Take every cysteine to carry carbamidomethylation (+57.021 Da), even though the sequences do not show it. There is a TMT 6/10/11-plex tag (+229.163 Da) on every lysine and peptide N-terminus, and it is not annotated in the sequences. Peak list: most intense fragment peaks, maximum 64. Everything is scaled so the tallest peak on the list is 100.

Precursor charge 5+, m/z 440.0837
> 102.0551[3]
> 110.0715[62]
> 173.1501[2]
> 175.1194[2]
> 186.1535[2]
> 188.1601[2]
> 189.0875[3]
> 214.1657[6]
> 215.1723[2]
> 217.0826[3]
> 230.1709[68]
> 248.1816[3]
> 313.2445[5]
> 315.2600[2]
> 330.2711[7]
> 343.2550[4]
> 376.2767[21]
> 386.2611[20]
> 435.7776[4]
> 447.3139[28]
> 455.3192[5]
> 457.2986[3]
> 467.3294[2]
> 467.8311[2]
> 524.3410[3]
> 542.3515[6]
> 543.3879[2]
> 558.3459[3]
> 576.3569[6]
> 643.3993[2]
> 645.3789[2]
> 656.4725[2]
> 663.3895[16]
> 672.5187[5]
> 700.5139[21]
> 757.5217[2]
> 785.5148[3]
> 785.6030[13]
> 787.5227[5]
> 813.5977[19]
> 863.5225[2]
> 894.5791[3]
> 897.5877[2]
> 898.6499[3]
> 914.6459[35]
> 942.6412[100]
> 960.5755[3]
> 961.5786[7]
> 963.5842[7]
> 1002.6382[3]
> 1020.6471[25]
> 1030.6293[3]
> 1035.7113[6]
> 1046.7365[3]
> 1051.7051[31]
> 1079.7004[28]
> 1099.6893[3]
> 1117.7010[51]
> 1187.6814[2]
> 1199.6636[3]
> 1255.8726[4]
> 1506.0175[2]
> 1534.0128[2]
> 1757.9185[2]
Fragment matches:
imm(E)	102.0551
imm(H)	110.0715
internal SE-CO	189.0875
internal SE	217.0826
cleaved tag	230.1709
a1	315.2600
b1	343.2550
y1	376.2767
y2	447.3139
internal PK	455.3192
internal PKS-H2O	524.3410
internal PKS	542.3515
y3-H2O	558.3459
y3	576.3569
y4-H2O	645.3789
y4	663.3895
a2	672.5187
b2	700.5139
a3	785.6030
b3	813.5977
a4	914.6459
b4	942.6412
y5-H2O	1002.6382
y5	1020.6471
a5	1051.7051
b5	1079.7004
y6-H2O	1099.6893
y6	1117.7010
a7	1506.0175
b7	1534.0128
First choice: LKLEHPKSEAK
Confidence in the match: 99%
Molecular formula: C89[13C]16H178N20[15N]4O25
Theoretical neutral mass: 2195.3813 Da
Error: +0.4 ppm
Intensity explained: 82%
Organism: Homo sapiens
Measured neutral mass: 2195.382 Da

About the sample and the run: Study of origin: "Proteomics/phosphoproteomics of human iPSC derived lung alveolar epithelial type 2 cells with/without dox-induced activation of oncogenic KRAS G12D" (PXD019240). The sample material stems from Homo sapiens. Sample conditions: strain: iPSC line with NKX2-1 GFP and SFTPC tdTomato reporters; material: iPSC-derived alveolar epithelial type 2 cells; genotype: doxycycline-inducible KRAS G12D in AAVS1; extract: whole proteome; tmt mix: doxycycline vs vehicle. The proteins underwent trypsin digestion. Mass spectrometer: Q Exactive HF-X. The software merged each recognised isotope cluster into one peak at charge 1.